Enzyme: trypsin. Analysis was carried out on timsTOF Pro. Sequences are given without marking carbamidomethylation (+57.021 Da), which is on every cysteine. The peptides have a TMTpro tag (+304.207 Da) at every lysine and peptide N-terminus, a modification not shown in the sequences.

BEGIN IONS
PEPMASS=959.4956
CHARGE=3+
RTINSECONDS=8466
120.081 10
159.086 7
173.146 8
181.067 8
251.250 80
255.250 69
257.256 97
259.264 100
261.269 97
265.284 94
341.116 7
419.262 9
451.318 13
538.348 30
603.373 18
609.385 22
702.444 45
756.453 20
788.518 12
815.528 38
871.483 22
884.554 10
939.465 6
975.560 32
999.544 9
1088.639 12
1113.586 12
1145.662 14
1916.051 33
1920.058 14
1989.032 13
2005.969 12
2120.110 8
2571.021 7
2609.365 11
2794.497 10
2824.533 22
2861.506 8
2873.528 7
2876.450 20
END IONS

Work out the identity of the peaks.
451.318 y1 +K | 538.348 y2 +S | 609.385 y3 +A | 756.453 y4 +F | 871.483 y5 +D | 999.544 y6 +Q | 1113.586 y7 +N | 419.262 b1 +N | 603.373 b3 +LA | 702.444 b4 +V | 815.528 b5 +L | 975.560 b6 +C | 1088.639 b7 +L | 1145.662 b8 +G | 2005.969 b15 | 2876.450 precursor | 120.081 imm(F)

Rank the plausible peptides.
1. NLAVLCLGCCGLQNQDFASK, probability 99%

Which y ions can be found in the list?
y1, y2, y3, y4, y5, y6 and y7.

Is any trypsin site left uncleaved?
The peptide contains none.

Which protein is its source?
Condensin complex subunit 3 isoform X1 (Ncapg, A0A9J7EZH4), residues 599 to 618 (other genes whose proteins hold it: 2).